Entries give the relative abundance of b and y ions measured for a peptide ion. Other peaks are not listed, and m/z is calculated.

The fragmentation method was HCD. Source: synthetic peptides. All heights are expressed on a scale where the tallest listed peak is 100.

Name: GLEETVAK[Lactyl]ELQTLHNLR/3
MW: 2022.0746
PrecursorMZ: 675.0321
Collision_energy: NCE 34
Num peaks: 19
171.113 76 b2
175.119 100 y1
288.203 19 y2
402.246 45 y3
429.198 14 b4
539.305 65 y4
562.315 16 y9 2+
652.389 37 y5
662.373 26 y10 2+
697.891 81 y11 2+
747.425 21 y12 2+
753.437 68 y6
797.949 16 y13 2+
881.495 70 y7
926.992 21 y15 2+
994.579 53 y8
1123.622 80 y9
1323.738 40 y10
1394.775 29 y11

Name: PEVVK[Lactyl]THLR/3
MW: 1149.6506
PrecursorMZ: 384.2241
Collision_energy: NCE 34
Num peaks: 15
175.119 95 y1
213.135 8 y3 2+
227.103 57 b2
263.658 4 y4 2+
288.203 35 y2
326.171 19 b3
363.716 17 y5 2+
413.251 10 y6 2+
425.262 34 y3
462.785 2 y7 2+
526.310 95 y4
527.306 26 y8 2+
726.426 100 y5
825.494 69 y6
924.562 3 y7

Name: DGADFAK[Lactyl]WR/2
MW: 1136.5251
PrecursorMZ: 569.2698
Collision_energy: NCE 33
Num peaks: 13
173.056 60 b2
175.119 29 y1
244.093 25 b3
359.120 23 b4
361.198 33 y2
390.214 3 y5 2+
506.188 3 b5
561.314 50 y3
632.351 100 y4
779.420 75 y5
894.447 75 y6
965.484 15 y7
1022.505 9 y8

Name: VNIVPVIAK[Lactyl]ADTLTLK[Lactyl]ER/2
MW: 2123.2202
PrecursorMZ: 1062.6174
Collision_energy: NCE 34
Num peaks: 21
175.119 10 y1
214.119 100 b2
304.162 2 y2
327.203 61 b3
426.271 4 b4
504.278 5 y3
523.324 3 b5
617.362 3 y4
622.392 1 b6
718.409 6 y5
831.493 3 y6
849.985 2 y14 2+
932.541 23 y7
1047.568 14 y8
1118.605 23 y9
1318.721 20 y10
1389.758 32 y11
1502.842 15 y12
1601.911 4 y13
1698.964 75 y14
1798.032 3 y15

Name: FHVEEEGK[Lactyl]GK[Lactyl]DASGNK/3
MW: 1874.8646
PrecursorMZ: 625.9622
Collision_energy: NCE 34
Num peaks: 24
147.113 15 y1
261.156 11 y2
285.135 54 b2
318.177 17 y3
384.203 35 b3
396.198 5 y7 2+
405.209 28 y4
424.709 3 y8 2+
476.246 30 y5
513.246 19 b4
524.767 5 y9 2+
553.278 1 y10 2+
591.273 66 y6
617.799 7 y11 2+
642.288 23 b5
771.331 24 b6
791.389 17 y7
808.365 2 b14 2+
828.352 17 b7
848.411 100 y8
1028.468 15 b8
1048.527 4 y9
1085.490 9 b9
1105.548 4 y10

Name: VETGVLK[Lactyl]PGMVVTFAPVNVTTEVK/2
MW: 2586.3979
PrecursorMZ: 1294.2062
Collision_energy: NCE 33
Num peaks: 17
147.113 19 y1
229.118 31 b2
330.166 21 b3
387.187 47 b4
486.256 26 b5
577.319 20 y5
599.340 23 b6
676.388 18 y6
790.430 22 y7
799.456 18 b7
986.552 100 y9
1057.589 37 y10
1204.657 11 y11
1305.705 36 y12
1404.773 24 y13
1503.842 10 y14
1788.956 35 y17

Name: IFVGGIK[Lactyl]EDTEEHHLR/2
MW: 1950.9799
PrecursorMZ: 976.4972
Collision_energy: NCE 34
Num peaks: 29
175.119 46 y1
261.160 71 b2
288.203 22 y2
360.228 4 b3
417.250 3 b4
425.262 36 y3
474.271 11 b5
562.321 46 y4
583.265 4 y9 2+
587.355 5 b6
683.323 27 y10 2+
691.363 25 y5
739.865 7 y11 2+
768.376 13 y12 2+
796.887 25 y13 2+
820.406 11 y6
846.421 26 y14 2+
919.955 8 y15 2+
921.454 52 y7
1036.481 57 y8
1165.523 88 y9
1365.639 100 y10
1390.674 2 b12
1478.723 13 y11
1527.733 4 b13
1535.745 28 y12
1592.766 75 y13
1664.792 4 b14
1691.835 20 y14

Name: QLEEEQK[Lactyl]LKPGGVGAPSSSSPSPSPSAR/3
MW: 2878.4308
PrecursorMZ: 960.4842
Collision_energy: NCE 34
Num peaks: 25
175.119 27 y1
242.150 18 b2
371.193 14 b3
430.241 9 y4
517.273 8 y5
614.326 36 y6
622.299 12 y13 2+
629.278 9 b5
701.358 11 y7
798.410 73 y8
841.411 9 y19 2+
885.442 27 y9
905.458 22 y20 2+
972.474 25 y10
1059.506 23 y11
1070.536 8 b8
1126.088 7 y23 2+
1146.539 14 y12
1243.591 100 y13
1255.130 7 y25 2+
1314.628 7 y14
1319.651 11 y26 2+
1371.650 25 y15
1527.740 6 y17
1681.814 35 y19